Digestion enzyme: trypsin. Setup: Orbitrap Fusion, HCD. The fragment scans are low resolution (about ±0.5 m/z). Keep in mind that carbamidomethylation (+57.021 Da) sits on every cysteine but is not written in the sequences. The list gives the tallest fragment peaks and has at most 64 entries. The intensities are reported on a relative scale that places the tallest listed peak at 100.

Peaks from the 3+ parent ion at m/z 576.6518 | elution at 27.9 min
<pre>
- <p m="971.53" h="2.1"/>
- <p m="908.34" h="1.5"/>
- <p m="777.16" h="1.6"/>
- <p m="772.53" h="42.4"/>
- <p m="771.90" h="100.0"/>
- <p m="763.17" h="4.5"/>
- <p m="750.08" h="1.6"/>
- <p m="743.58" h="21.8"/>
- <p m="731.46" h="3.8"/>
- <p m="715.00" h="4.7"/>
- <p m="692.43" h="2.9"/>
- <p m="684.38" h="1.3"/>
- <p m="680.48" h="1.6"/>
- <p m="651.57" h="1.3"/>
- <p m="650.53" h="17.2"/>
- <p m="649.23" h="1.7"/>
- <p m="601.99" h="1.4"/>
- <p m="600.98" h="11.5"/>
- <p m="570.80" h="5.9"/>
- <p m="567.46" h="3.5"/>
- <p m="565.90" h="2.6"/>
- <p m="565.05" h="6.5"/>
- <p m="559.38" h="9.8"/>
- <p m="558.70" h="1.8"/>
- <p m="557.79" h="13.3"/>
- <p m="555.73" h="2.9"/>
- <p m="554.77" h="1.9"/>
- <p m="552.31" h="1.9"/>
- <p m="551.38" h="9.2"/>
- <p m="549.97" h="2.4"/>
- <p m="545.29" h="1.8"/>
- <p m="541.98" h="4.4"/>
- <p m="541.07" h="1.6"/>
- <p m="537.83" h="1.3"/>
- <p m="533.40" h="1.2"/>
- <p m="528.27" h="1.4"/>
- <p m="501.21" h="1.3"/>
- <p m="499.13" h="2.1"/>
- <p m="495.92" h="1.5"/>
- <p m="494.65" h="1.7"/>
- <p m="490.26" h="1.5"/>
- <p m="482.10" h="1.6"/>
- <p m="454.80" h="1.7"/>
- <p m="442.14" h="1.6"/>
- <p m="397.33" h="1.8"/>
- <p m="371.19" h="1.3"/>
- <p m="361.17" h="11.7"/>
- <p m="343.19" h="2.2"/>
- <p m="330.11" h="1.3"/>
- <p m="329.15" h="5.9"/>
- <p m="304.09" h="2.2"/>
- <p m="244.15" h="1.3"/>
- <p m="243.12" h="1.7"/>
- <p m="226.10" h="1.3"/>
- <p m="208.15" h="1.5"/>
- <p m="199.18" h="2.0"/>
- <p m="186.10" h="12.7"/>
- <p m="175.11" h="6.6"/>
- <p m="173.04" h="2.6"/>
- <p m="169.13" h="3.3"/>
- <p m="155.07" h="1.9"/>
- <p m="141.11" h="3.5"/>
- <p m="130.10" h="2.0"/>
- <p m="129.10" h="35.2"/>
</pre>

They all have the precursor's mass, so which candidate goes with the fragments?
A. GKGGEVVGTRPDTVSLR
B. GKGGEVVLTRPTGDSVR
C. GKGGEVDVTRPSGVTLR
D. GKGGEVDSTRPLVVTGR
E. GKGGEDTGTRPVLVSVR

Option B. b and y ions matched to peaks: 12 for A, 18 for B, 11 for C, 13 for D and 12 for E.

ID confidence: 99%
Peak labels: [(771.90, "y15++"), (743.58, "y14++"), (650.53, "y12++"), (557.79, "y16+++"), (186.10, "b2+"), (361.17, "y3+"), (600.98, "y11++"), (551.38, "y10++"), (175.11, "y1+"), (570.80, "prec-H2O+++"), (715.00, "y13++"), (731.46, "y7+"), (169.13, "b2-NH3+"), (343.19, "y3-H2O+"), (499.13, "b10++"), (971.53, "y9-NH3+")]